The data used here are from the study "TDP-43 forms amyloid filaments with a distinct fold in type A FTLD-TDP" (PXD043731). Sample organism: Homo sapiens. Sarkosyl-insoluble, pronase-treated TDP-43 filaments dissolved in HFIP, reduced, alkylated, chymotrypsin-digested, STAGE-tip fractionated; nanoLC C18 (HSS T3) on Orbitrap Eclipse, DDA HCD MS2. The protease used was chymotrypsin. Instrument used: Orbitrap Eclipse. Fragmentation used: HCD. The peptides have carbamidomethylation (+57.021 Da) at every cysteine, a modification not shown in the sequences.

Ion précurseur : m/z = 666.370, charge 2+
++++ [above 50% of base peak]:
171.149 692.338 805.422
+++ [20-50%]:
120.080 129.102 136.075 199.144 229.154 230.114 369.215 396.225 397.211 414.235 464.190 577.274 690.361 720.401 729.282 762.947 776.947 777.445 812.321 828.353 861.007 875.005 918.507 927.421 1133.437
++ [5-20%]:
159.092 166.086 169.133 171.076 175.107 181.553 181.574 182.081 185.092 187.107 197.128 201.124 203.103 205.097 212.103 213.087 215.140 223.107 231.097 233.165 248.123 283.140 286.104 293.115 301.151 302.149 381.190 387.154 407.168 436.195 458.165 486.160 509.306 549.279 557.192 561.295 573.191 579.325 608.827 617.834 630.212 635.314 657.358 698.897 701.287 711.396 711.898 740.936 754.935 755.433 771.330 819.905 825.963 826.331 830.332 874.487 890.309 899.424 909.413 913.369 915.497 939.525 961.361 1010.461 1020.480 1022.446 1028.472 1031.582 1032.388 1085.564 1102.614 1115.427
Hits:
1. QTAIIIGPDGHPL - 99%
Molecular formula: C60H98N16O18
Calculated monoisotopic mass: 1330.7245 Da
Bond coverage: 7 of 12
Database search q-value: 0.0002
Neutral mass: 1330.725 Da
Order not fixed by the main ion series: Q1-T2, P8-H11, P12-L13
Matched peaks: y(7) (692.338), y(8) (805.422), b(2) (230.114), y(2) (229.154), b(8)-NH3 (777.445), y(9) (918.507), b(4)-NH3 (397.211), b(4) (414.235), b(4)-H2O (396.225), b(3) (301.151), b(2)-H2O (212.103), y(6) (635.314), b(3)-H2O (283.140), p-H2O++ (657.358), b(5)-H2O (509.306), b(2)-NH3 (213.087), y(10) (1031.582), int PDGH (407.168), b(11)-H2O (1085.564)